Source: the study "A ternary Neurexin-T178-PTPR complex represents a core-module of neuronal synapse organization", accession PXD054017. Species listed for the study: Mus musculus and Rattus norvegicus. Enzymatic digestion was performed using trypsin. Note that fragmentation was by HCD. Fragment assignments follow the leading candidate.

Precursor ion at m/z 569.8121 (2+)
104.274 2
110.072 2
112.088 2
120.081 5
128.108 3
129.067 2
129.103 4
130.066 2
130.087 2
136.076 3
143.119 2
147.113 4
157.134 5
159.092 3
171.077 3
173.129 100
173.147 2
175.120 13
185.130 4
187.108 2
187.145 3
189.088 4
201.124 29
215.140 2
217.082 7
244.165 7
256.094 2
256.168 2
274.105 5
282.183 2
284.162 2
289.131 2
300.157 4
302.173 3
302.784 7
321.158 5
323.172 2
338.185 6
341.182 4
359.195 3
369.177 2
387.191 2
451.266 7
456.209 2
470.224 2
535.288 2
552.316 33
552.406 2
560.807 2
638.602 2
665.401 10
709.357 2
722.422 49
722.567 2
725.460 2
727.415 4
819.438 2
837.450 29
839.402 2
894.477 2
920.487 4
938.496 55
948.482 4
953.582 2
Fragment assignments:
Imm-R-17	112.088
Imm-Y	136.076
a2	173.129
y1	175.120
internal-LT-28	187.145
internal-TD-28	189.088
b2	201.124
internal-LT	215.140
internal-TD	217.082
internal-TDG-18	256.094
internal-TDG	274.105
b3-18	284.162
b3	302.173
y2-17	321.158
y2	338.185
internal-LTDG	387.191
y3	451.266
b5-18	456.209
y4-17	535.288
y4	552.316
parent-18^2+	560.807
y5	665.401
y6	722.422
y7-18	819.438
y7	837.450
y8-18	920.487
y8	938.496
Peptide: SLTDGITLYR
Match probability: 0.99
PTMs: none | Monoisotopic mass: 1137.6030 Da | Precursor mass error: +5.8 ppm | Intensity explained: 78% | Observed mass: 1137.610 Da | Residues whose order the peaks leave open: S1-L2